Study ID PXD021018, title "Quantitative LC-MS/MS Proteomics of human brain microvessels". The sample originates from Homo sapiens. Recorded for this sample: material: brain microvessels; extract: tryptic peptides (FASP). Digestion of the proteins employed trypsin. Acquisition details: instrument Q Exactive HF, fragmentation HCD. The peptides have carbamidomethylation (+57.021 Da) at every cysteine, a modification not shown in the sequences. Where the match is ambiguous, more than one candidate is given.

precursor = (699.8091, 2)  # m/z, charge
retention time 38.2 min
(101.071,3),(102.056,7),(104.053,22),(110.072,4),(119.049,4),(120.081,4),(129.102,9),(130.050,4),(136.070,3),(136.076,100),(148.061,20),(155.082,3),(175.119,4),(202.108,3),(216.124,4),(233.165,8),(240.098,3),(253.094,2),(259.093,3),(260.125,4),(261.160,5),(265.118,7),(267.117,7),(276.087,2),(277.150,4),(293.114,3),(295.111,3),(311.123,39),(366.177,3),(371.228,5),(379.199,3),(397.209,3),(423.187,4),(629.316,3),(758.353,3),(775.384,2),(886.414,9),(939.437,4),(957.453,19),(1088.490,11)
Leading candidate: KLEEEEQAMYE (0.99)
PTMs: none
Molecular formula: C59H91N13O24S
Precursor mass error: +1.1 ppm
Protein match: LEM domain-containing protein 2 (LEMD2, Q8NC56)
Residues: 403-413
Organism: Homo sapiens
Neutral mass: 1397.604 Da
Cleavage: one end was not made by the enzyme
Order taken from the database: K1-E3
Labelled peaks:
- immonium Q, 101.071
- immonium E, 102.056
- immonium M, 104.053
- y1-H2O, 130.050
- immonium Y, 136.076
- y1, 148.061
- internal-EE, 259.093
- internal-MY-CO, 267.117
- y2-H2O, 293.114
- internal-MY, 295.111
- y2, 311.123
- b3, 371.228
- b5, 629.316
- b6, 758.353
- b7, 886.414
- b8-H2O, 939.437
- b8, 957.453
- b9, 1088.490